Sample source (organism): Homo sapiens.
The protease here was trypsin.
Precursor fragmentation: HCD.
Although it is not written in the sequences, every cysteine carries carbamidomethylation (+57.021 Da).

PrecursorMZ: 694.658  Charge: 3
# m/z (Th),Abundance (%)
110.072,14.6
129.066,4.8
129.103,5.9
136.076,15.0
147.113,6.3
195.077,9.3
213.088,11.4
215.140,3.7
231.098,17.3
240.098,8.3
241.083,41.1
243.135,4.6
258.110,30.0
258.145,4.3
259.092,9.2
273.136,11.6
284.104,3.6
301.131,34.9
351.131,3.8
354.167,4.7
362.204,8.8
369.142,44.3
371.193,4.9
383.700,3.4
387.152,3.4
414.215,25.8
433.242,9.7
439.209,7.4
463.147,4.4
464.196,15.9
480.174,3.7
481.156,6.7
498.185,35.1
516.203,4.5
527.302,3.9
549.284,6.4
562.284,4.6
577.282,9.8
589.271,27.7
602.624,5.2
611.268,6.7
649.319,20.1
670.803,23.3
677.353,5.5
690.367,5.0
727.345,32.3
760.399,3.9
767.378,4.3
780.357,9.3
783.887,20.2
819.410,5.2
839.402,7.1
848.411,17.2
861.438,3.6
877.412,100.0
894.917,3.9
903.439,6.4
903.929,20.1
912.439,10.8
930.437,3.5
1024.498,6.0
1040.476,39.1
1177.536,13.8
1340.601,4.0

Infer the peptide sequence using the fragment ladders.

The 3+ precursor at m/z 694.658 corresponds to a neutral mass of 2080.952 Da.

Series: y; read from: C-terminus; start: water plus a proton (19.018):
y1 147.113: +128.095 = K
y3 362.204: +215.091 = possibly N + T, or Q + S (order not shown)
y4 433.242: +71.038 = A
y5 562.284: +129.042 = E
y6 649.319: +87.035 = S
y7 780.357: +131.038 = M
y8 877.412: +97.055 = P
y9 1040.476: +163.064 = Y
y10 1177.536: +137.060 = H
y11 1340.601: +163.065 = Y
The gap from the last y ion to the whole peptide (MH+) is 741.36, which corresponds to an unread stretch

b ions read from the N-terminal end; the starting point is a proton (1.007):
b2 259.092: +258.085 = perhaps E + E
b3 387.152: +128.060 = Q

Given the precursor mass, the b ion at 387.152 and the y ion at 1340.601 break bonds that are 355.21 apart: an unread stretch

Reading, N- to C-terminus: <258.085>Q<355.21>YHYPMSEA<215.091>K (unresolved stretches are given as masses).

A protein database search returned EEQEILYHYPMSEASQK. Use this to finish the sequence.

258.085 = EE (calculated 258.085)
355.21 = EIL (calculated 355.211)
215.091 = SQ (calculated 215.091)
The whole peptide comes to 2080.941 Da, against 2080.952 measured.

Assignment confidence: high, 99%
Interpreted peaks: {"877.412": "y8", "369.142": "b3-H2O", "241.083": "b2-H2O", "1040.476": "y9", "498.185": "b4-H2O", "301.131": "internal YH", "727.345": "y12^2", "258.110": "internal EQ", "589.271": "y10^2", "414.215": "internal LYH", "670.803": "y11^2", "783.887": "y13^2", "649.319": "y6", "903.929": "y15-NH3^2", "231.098": "a2", "848.411": "y14^2", "464.196": "internal YHY", "136.076": "Y immonium", "110.072": "H immonium", "1177.536": "y10", "273.136": "y5-NH3^2", "912.439": "y15^2", "577.282": "internal LYHY", "433.242": "y4", "780.357": "y7", "259.092": "b2", "362.204": "y3", "240.098": "internal EQ-H2O", "439.209": "y8^2", "839.402": "y14-H2O^2", "611.268": "b5-H2O", "903.439": "y15-H2O^2", "147.113": "y1", "129.103": "y1-H2O", "371.193": "internal QEI", "243.135": "internal EI", "562.284": "y5", "258.145": "y2-NH3", "1340.601": "y11", "527.302": "internal ILYH", "215.140": "internal EI-CO", "387.152": "b3"}